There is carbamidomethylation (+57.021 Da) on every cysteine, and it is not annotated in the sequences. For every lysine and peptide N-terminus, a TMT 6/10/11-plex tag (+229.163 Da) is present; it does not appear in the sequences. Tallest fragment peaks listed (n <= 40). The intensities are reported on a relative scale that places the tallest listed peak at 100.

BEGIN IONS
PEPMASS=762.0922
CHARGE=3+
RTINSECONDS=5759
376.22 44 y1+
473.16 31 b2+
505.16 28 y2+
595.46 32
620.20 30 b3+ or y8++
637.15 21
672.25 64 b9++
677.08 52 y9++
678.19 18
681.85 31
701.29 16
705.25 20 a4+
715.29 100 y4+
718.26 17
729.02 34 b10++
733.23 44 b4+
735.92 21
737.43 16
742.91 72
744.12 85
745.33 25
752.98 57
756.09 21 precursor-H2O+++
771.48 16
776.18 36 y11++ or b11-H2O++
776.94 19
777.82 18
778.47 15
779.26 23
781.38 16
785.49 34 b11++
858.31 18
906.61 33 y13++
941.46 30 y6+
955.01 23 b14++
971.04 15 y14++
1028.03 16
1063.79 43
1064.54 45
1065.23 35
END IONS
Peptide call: NEFIPTNFEILPLEK with a sodium ion in place of a proton (+21.982 Da); the site is not settled 90%
Protein's organism: Homo sapiens
Measured neutral mass: 2283.255 Da

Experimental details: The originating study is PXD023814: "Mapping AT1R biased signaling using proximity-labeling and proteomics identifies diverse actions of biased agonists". The sample originates from Homo sapiens. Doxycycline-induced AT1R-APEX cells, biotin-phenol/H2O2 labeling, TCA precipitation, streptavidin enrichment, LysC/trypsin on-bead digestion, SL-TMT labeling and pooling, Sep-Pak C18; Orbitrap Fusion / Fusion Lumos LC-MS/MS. Conditions of this sample: material: cells (streptavidin-enriched proximity-labeled proteins); genotype: doxycycline-inducible AT1R-APEX overexpression; extract: biotin-streptavidin enrichment; method: TMT multiplexed labeling, Orbitrap. Proteins were cut into peptides with trypsin. Precursors were fragmented using CID. Fragment masses are of low resolution, good to about 0.5 m/z.